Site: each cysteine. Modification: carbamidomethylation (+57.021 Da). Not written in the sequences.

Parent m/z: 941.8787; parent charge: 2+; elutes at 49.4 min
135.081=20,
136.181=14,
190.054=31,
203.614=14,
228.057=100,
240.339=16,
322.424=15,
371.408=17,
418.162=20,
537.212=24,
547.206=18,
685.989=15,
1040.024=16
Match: [Acetyl]-M[Oxidation]EVESSYSDFISCDR (90%)
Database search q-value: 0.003
Source protein: cAMP-dependent protein kinase inhibitor gamma (PKIG, Q9Y2B9)
Location: 2-16
Measured neutral mass: 1881.743 Da
Stretches of unproven order: E2-V3, S5-I11, S12-R15
Interpreted peaks:
| m/z | ion |
|---|---|
| 537.212 | y4 |
| 190.054 | b1 +[Acetyl]-M[Oxidation] |
| 418.162 | b3 +EV |
| 547.206 | b4 +E |

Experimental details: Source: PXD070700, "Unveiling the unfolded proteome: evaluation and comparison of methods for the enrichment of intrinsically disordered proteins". Sample: Homo sapiens. Conditions of this sample: strain: MDA-MB-231; material: cells; health: breast adenocarcinoma; medium: DMEM with 10% fetal bovine serum; extract: perchloric acid extraction (5%). Digestion was done with trypsin. Fragmentation by HCD; spectra measured on Orbitrap Exploris 240.